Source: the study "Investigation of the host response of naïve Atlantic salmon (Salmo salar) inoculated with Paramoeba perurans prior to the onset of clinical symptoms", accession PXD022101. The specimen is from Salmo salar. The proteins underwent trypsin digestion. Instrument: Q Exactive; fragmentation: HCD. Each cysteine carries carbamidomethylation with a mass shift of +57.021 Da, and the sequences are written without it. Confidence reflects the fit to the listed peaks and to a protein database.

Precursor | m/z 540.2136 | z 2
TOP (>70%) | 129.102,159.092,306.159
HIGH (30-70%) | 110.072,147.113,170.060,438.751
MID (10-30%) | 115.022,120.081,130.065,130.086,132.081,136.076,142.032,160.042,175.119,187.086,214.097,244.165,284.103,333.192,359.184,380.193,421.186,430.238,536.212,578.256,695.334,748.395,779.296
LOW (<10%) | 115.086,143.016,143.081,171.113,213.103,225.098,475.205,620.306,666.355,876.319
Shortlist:
  WNNEN[Deamidated]DMR - very strong
Formula: C43H62N14O17S
Monoisotopic mass: 1078.4138 Da
Mass error: -1.1 ppm
Cleavages seen: 5 of 7
Measured neutral mass: 1078.413 Da
Residues whose order the peaks leave open: W1-N2, N3-E4
Interpreted peaks: {"Imm-W": 159.092, "y2": 306.159, "y1": 175.119, "b2-NH3": 284.103, "y3": 421.186, "y6": 779.296, "y4": 536.212, "y7-NH3": 876.319}